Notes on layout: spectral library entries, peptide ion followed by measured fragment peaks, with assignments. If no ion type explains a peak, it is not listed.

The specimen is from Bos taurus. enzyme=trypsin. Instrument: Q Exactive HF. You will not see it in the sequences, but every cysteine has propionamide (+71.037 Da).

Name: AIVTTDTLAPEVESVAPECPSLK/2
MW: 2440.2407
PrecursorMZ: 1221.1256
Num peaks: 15
385.245 8 b4+
417.200 8 internal VTTD
444.283 10 y4+
618.326 10 y5+
684.353 14 b7-H2O+
702.362 18 b7+
815.457 8 b8+
844.422 67 y7+
886.490 10 b9+
915.460 29 y8+
1014.513 9 y9+
1101.566 13 y10+
1230.610 19 y11+
1555.759 100 y14+
1626.794 36 y15+
Assignment confidence: 99%